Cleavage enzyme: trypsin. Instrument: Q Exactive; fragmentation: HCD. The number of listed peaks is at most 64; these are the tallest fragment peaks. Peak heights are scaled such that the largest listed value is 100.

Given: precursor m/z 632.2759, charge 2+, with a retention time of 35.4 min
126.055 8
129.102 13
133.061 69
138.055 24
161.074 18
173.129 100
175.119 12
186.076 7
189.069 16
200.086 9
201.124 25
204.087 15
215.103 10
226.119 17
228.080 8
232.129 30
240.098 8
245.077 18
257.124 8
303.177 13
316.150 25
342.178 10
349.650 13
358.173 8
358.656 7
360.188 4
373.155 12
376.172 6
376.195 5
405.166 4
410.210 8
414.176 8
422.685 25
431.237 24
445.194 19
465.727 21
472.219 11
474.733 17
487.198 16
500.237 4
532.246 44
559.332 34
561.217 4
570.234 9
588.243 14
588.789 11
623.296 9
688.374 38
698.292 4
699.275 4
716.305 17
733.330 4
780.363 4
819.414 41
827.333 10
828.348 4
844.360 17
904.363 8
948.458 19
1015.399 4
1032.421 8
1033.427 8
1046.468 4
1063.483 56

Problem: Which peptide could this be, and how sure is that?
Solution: GMPQM(ox)NTQQVN (prob. 0.99)

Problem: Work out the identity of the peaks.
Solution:
  133.06 y1
  161.07 a2
  189.07 b2
  215.10 y2-NH3
  232.13 y2
  342.18 y3-H2O
  360.19 y3
  561.22 b5
  904.36 b8
  1015.40 b9-NH3
  1032.42 b9
  1033.43 b9 M+1